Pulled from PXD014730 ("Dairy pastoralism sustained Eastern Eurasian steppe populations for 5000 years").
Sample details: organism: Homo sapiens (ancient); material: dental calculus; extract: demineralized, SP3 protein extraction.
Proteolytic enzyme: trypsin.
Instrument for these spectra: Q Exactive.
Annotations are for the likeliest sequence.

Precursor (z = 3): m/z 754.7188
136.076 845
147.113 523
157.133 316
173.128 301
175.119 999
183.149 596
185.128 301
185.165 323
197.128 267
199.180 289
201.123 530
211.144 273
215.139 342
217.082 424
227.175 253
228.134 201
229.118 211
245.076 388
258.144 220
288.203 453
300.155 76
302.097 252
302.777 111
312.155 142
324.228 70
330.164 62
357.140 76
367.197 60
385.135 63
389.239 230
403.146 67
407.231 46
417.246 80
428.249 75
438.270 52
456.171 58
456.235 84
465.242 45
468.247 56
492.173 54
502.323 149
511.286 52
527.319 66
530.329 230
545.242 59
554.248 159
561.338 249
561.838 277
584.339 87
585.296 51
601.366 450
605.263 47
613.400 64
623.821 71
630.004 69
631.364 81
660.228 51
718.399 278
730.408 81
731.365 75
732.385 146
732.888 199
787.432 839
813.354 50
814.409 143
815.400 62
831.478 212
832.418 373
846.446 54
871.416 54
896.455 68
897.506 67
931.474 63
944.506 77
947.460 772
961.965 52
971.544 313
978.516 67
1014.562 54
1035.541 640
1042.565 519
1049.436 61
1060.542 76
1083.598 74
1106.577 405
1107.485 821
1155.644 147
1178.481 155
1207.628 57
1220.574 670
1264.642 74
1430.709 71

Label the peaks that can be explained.
175.119	y1
288.203	y2
417.246	y3
530.329	y4
601.366	y5
730.408	y6
787.432	y7
947.460	y8
1107.485	y9
554.248	y9^2+
1220.574	y10
1430.709	y12
527.319	b5
584.339	b6
832.418	b8
465.242	b9^2+
1042.565	b10
1155.644	b11
545.242	y9-18^2+
211.144	b2-17
324.228	b3-17
438.270	b4-18
814.409	b8-18
815.400	b8-17
456.235	b9-18^2+
1014.562	a10
300.155	int(LDA)

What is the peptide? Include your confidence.
KVLDAGM(ox)TPILC(cam)C(cam)GEALEIR (prob. 99%)

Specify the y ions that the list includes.
y1, y2, y3, y4, y5, y6, y7, y8, y9, y10 and y12.

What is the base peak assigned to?
m/z 175.119 is y1: the last residue (R), charge 1+.